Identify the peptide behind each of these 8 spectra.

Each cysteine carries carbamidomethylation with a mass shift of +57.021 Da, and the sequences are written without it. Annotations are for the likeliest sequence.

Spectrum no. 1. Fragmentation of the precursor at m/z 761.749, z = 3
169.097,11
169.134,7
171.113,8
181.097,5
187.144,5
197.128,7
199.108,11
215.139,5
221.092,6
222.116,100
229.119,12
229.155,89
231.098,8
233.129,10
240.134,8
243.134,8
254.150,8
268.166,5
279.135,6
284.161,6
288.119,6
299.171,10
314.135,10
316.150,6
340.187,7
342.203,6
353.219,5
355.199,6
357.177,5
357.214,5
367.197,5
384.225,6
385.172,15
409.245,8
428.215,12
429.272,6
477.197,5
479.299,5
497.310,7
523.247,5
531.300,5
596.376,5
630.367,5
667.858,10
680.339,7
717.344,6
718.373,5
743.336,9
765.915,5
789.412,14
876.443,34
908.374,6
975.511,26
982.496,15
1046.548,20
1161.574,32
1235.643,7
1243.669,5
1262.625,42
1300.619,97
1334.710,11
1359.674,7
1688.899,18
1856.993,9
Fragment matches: y2 at 229.16 | b3 at 357.21 | b7 at 717.34 | b9 at 982.50 | b12 at 1235.64 | b13 at 1334.71 | b13²⁺ at 667.86 | b15²⁺ at 765.92 | b17 at 1688.90 | b19 at 1856.99 | y4-H2O at 409.25 | b2-H2O at 240.13 | b3-NH3 at 340.19 | PGV internal at 254.15 | PVS internal at 284.16 | PGVV internal at 353.22 | PVSA internal at 355.20 | PAPT internal at 367.20
Peptide call: KEVTGSDHKPGVVPVSAPAPTPL
Certainty: 90%
Calculated mass: 2282.2270 Da | Organism: Caenorhabditis elegans | Neutral mass: 2282.225 Da | Residues the ladder does not order: K1-V3, T4-D7, H8-K9, P10-V12, P14-V15, S16-A17, P18-A19, P20-T21, P22-L23

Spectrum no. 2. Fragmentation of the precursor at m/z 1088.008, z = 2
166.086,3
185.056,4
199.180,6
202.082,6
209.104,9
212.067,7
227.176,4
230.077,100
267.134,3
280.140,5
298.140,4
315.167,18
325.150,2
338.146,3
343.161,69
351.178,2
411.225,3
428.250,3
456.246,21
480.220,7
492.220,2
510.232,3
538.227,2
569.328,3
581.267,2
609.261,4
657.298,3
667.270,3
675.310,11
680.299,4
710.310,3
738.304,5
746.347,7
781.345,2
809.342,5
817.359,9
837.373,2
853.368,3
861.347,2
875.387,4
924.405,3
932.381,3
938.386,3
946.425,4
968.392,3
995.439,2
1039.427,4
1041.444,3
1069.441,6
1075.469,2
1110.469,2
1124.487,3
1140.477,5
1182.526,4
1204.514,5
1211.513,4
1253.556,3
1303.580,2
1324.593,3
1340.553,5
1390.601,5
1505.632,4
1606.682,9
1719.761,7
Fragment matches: y1 at 166.09 | y2 at 267.13 | y6 at 675.31 | y7 at 746.35 | y8 at 875.39 | y9 at 946.43 | y10 at 1075.47 | y11 at 1204.51 | y12 at 1303.58 | y13 at 1390.60 | y14 at 1505.63 | y15 at 1606.68 | y16 at 1719.76 | b2 at 230.08 | b3 at 343.16 | b4 at 456.25 | b5 at 569.33 | y6-H2O at 657.30 | b2-H2O at 212.07 | b3-H2O at 325.15 | a2 at 202.08 | a3 at 315.17 | a4 at 428.25 | II-CO internal at 199.18 | AH internal at 209.10 | II internal at 227.18 | AHA internal at 280.14 | EAH internal at 338.15 | AHAA internal at 351.18
Peptide call: DNIIITDSVEEAEAHAAETF
Certainty: 99%
Calculated mass: 2174.0015 Da | Organism: Caenorhabditis elegans | Neutral mass: 2174.001 Da | Residues the ladder does not order: D1-N2, H15-E18

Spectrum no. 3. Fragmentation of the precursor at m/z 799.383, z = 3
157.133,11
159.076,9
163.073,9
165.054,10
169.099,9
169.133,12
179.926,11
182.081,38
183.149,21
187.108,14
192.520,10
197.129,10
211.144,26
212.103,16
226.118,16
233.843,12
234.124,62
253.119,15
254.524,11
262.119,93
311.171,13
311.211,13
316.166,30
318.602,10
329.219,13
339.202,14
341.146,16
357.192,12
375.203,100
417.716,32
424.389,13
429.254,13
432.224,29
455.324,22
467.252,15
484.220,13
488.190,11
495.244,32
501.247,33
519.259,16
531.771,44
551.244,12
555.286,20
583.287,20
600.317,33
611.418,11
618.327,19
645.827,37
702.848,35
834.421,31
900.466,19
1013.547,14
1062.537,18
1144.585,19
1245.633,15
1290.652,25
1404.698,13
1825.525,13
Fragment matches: y1 at 182.08 | b4 at 495.24 | b7 at 834.42 | b7²⁺ at 417.72 | b8²⁺ at 467.25 | b9 at 1062.54 | b9²⁺ at 531.77 | b11 at 1290.65 | b11²⁺ at 645.83 | b12 at 1404.70 | b12²⁺ at 702.85 | PNE internal at 341.15
Peptide call: RNSHPIEVEIDNPNELDEIY
Certainty: 90%
Calculated mass: 2395.1292 Da | Organism: Caenorhabditis elegans | Neutral mass: 2395.127 Da | Residues the ladder does not order: R1-H4, P5-E7, I10-D11, P13-I19

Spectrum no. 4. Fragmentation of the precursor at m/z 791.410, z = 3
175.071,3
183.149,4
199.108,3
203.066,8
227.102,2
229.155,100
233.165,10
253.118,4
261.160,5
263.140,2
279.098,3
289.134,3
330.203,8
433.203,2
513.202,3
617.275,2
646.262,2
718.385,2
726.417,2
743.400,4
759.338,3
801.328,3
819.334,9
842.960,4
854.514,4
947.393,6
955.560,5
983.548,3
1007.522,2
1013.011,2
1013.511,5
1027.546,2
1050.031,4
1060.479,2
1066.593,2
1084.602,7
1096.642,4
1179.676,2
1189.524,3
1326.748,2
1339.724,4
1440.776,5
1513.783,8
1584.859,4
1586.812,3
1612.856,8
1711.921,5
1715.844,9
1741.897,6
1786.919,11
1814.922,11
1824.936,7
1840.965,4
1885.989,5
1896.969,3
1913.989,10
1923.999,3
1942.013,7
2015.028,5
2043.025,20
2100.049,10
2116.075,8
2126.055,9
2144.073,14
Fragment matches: y2 at 229.16 | y3 at 330.20 | b2 at 203.07 | b8 at 819.33 | b9 at 947.39 | b10 at 1060.48 | b11 at 1189.52 | b14 at 1586.81 | b15 at 1715.84 | b16 at 1814.92 | b17 at 1913.99 | b18 at 2043.03 | b19 at 2144.07 | y18-NH3²⁺ at 1027.55 | b8-H2O at 801.33 | b17-NH3 at 1896.97 | b18-H2O²⁺ at 1013.01 | b18-NH3²⁺ at 1013.51 | b19-H2O at 2126.06 | a2 at 175.07 | a16 at 1786.92 | a17 at 1885.99 | a18 at 2015.03 | a19 at 2116.08 | TP internal at 199.11 | CK internal at 289.13
Peptide call: SDVGGCKDQIEKLREVVETPL
Certainty: 99%
Calculated mass: 2371.2053 Da | Organism: Caenorhabditis elegans | Neutral mass: 2371.208 Da | Residues the ladder does not order: S1-D2, V3-D8, K12-R14, P20-L21

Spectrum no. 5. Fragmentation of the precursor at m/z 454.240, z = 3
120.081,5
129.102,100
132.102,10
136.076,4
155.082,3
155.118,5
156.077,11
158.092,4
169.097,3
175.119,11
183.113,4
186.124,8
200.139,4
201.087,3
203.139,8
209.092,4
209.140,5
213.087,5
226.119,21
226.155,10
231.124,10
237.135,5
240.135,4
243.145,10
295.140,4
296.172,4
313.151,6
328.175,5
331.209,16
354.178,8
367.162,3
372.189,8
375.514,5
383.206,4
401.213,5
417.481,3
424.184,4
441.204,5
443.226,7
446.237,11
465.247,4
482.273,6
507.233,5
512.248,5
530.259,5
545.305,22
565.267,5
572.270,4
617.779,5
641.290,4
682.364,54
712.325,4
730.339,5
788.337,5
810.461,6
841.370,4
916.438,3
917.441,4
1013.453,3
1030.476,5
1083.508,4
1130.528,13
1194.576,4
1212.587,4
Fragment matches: y1 at 132.10 | y2 at 203.14 | b2 at 186.12 | b3 at 243.15 | b9 at 916.44 | b10 at 1030.48 | b2-NH3 at 169.10 | b3-NH3 at 226.12 | b5-H2O at 482.27 | b10-NH3 at 1013.45 | b10-NH3²⁺ at 507.23 | b12-NH3 at 1212.59 | GGKE internal at 372.19 | SNKA internal at 401.21
Peptide call: KGGKEAEESNKAL
Certainty: 99%
Calculated mass: 1359.6994 Da | Organism: Caenorhabditis elegans | Neutral mass: 1359.698 Da | Residues the ladder does not order: K1-G2, K4-S9

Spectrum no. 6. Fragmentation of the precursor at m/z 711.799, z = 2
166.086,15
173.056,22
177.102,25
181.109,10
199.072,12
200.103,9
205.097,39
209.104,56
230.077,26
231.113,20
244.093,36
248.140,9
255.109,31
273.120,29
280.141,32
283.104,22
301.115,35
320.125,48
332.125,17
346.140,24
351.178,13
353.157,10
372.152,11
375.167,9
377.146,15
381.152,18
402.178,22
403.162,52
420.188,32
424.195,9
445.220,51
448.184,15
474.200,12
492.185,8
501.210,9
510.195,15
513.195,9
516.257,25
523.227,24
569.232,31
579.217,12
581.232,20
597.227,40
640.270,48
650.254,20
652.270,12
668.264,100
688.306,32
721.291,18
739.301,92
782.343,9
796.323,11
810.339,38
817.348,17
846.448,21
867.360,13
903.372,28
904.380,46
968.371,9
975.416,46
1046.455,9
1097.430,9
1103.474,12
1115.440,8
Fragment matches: y1 at 166.09 | y4 at 445.22 | y5 at 516.26 | y7 at 688.31 | y8 at 817.35 | y9 at 904.38 | y10 at 975.42 | y11 at 1046.46 | y12 at 1103.47 | b2 at 205.10 | b3 at 320.13 | b4 at 377.15 | b5 at 448.18 | b12 at 1115.44 | b6-H2O at 501.21 | b12-H2O at 1097.43 | a2 at 177.10 | a5 at 420.19 | GAA internal at 200.10 | GDG internal at 230.08 | DGA internal at 244.09 | AHA internal at 280.14 | GDGA internal at 301.12 | AHAA internal at 351.18 | GDAH internal at 381.15
Peptide call: FGDGAASEGDAHAAF
Certainty: 99%
Calculated mass: 1421.5848 Da | Organism: Caenorhabditis elegans | Neutral mass: 1421.583 Da | Residues the ladder does not order: F1-G2, G9-D10

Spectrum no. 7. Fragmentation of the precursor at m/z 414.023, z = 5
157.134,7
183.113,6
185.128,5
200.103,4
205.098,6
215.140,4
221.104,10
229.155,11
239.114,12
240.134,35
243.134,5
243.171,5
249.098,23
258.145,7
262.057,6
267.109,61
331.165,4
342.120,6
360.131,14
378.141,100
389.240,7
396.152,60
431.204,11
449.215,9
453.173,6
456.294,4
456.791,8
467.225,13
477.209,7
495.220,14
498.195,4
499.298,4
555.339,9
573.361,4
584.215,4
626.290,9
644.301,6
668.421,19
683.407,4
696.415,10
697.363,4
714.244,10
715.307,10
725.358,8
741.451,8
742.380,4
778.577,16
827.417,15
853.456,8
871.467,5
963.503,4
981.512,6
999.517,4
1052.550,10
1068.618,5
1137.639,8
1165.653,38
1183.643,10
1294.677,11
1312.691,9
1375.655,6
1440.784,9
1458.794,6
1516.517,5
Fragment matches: y3 at 389.24 | y5 at 573.36 | b2 at 267.11 | b3 at 396.15 | b4 at 495.22 | y2-NH3 at 243.17 | y6-H2O at 683.41 | b2-H2O at 249.10 | b3-H2O at 378.14 | b4-H2O at 477.21 | a2 at 239.11 | a4 at 467.23 | AL-CO internal at 157.13 | AL internal at 185.13 | QA internal at 200.10 | LE-CO internal at 215.14 | EK-H2O internal at 240.13 | LE internal at 243.13 | EK internal at 258.15 | DRKV internal at 499.30
Peptide call: HEEVEDDRKVKQALEKL
Certainty: 90%
Calculated mass: 2065.0804 Da | Organism: Caenorhabditis elegans | Neutral mass: 2065.079 Da | Residues the ladder does not order: H1-E2, E5-Q12, A13-L14, E15-L17

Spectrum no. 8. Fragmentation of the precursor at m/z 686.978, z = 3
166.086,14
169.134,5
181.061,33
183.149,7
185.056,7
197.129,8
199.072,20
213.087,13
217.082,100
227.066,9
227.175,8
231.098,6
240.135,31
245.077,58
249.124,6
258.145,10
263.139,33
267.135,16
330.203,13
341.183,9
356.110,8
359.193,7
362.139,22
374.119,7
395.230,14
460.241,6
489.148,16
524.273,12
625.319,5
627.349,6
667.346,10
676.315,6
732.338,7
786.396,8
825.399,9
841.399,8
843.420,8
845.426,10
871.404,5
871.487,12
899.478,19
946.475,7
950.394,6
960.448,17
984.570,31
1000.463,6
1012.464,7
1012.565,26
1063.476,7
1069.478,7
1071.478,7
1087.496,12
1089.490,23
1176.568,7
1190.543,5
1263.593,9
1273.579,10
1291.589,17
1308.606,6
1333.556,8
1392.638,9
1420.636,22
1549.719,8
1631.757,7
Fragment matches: y1 at 166.09 | y2 at 267.14 | y3 at 395.23 | y4 at 524.27 | y5 at 625.32 | y7 at 841.40 | y14²⁺ at 843.42 | b2 at 245.08 | b3 at 374.12 | b4 at 489.15 | b8 at 1000.46 | b9 at 1087.50 | b11 at 1333.56 | y2-H2O at 249.12 | b2-H2O at 227.07 | b3-H2O at 356.11 | b9-H2O at 1069.48 | a2 at 217.08 | TEK-H2O internal at 341.18 | TEK internal at 359.19 | TTEK internal at 460.24
Peptide call: DEEDLLRESMDTTEKTF
Certainty: 99%
Calculated mass: 2057.9099 Da | Neutral mass: 2057.912 Da | Residues the ladder does not order: D1-E2, L5-E8

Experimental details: Material from Caenorhabditis elegans was analysed. Proteins were proteolysed with chymotrypsin.